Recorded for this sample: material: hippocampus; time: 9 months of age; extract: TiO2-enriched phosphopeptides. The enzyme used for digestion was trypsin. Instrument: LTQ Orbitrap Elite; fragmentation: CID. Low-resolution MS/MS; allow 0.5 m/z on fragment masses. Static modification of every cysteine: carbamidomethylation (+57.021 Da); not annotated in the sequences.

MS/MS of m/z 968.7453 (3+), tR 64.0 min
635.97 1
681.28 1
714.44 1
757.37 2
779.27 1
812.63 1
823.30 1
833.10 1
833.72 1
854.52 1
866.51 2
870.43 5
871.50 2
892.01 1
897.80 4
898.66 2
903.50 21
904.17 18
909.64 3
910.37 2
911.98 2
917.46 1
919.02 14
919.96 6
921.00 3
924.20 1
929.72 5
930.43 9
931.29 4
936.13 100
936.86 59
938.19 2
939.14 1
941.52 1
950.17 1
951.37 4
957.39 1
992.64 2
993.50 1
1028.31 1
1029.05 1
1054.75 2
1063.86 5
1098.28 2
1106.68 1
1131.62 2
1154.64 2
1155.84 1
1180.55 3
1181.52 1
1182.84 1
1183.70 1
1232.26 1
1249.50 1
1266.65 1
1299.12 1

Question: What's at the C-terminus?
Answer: Lysine, symbol K.

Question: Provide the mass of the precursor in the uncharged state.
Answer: (m/z − 1.00728) × 3 = 2903.214 Da.

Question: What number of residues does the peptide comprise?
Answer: 25 residues.

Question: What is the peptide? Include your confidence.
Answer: LPVHVYEVDEEADKDEDAAS[Phospho]LGS[Phospho]QK
Assignment confidence: secure

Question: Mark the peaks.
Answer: 870.43 is b15(2+); 992.64 is b17(2+); 1063.86 is b19(2+); 903.50 is y8-18; 904.17 is y8-17; 936.13 is parent-98(3+)

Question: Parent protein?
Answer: Dedicator of cytokinesis protein 9 (Dock9, Q8BIK4), residues 159 to 183.

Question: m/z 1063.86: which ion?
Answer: That's b19(2+) at m/z 1063.86, in other words the first 19 residues (LPVHVYEVDEEADKDEDAA), charge 2+.